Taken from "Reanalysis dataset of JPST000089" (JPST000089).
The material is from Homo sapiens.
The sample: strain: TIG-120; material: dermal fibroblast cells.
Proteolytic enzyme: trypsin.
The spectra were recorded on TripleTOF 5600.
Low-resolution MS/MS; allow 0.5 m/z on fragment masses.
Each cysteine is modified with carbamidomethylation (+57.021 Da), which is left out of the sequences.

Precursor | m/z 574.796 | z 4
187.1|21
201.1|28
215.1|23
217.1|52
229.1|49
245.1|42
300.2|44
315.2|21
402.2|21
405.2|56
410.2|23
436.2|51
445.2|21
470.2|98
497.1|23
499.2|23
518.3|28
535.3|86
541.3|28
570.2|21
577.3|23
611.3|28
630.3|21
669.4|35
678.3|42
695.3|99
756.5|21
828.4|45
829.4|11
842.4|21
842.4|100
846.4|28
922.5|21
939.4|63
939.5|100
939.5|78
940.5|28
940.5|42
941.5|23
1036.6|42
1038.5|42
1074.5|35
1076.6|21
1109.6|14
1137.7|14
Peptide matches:
#1 WTQTLSELDLAVPFCVNFR - 99%
Formula: C105H158N26O30S; Bond coverage: 11 of 18; Source protein: Nuclear migration protein nudC (NUDC, Q9Y266); Protein positions: 174-192; Organism: Homo sapiens; Neutral mass: 2295.155 Da; Stretches of unproven order: W1-L5, S6-E7, N17-R19
Fragment assignments:
| m/z | ion |
|---|---|
| 842.4 | y6 |
| 939.5 | y7 |
| 695.3 | y5 |
| 470.2 | y7^2 |
| 535.3 | y4 |
| 436.2 | y3 |
| 828.4 | b7-H2O |
| 678.3 | y5-NH3 |
| 1038.5 | y8 |
| 1074.5 | b9 |
| 669.4 | y11^2 |
| 846.4 | b7 |
| 518.3 | y4-NH3 |
| 499.2 | b4-H2O |
| 630.3 | b5 |
| 1109.6 | y9 |